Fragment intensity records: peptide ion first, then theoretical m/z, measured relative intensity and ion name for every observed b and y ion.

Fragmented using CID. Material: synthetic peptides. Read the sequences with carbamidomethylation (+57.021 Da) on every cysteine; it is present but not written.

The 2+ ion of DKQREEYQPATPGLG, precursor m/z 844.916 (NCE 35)
343.198 41 y4
444.245 10 y5
528.289 3 b4
587.778 1 b9 2+
612.335 45 y7
623.297 3 b10 2+
657.331 3 b5
673.820 13 b11 2+
722.347 4 b12 2+
723.355 2 y13 2+
740.394 6 y8
750.857 21 b13 2+
786.374 6 b6
787.402 10 y14 2+
807.400 42 b14 2+
903.457 3 y9
949.437 13 b7
1077.496 100 b8
1174.549 2 b9
1245.586 16 b10
1317.643 1 y12
1346.634 55 b11

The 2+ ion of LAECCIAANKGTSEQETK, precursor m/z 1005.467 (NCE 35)
377.203 3 y3
474.202 12 b4
505.262 24 y4
561.275 3 y10 2+
594.779 6 b11 2+
596.794 9 y11 2+
632.312 18 y12 2+
634.304 24 y5
688.854 6 y13 2+
721.336 15 y6
747.316 30 b6
768.870 9 y14 2+
817.369 15 b15 2+
818.354 12 b7
822.384 33 y7
848.885 48 y15 2+
879.405 97 y8
881.890 12 b16 2+
889.391 9 b8
913.406 27 y16 2+
932.414 12 b17 2+
948.925 42 y17 2+
1121.543 85 y10
1131.529 9 b10
1188.550 15 b11
1192.580 82 y11
1263.618 100 y12
1289.598 12 b12
1376.702 27 y13
1505.672 18 b14
1536.732 18 y14
1633.731 3 b15
1762.773 27 b16
1863.821 9 b17

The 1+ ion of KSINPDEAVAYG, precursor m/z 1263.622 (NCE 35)
443.261 3 b4
609.288 4 y6
655.341 13 b6
784.384 12 b7
821.368 8 y8
855.421 14 b8
935.411 2 y9
954.489 57 b9
1025.526 57 b10
1188.589 100 b11

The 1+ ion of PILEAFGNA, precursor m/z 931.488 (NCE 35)
324.228 10 b3
408.188 8 y4
453.271 36 b4
479.225 9 y5
524.308 54 b5
608.267 18 y6
671.376 100 b6
721.352 26 y7
728.398 49 b7
834.436 26 y8
842.441 82 b8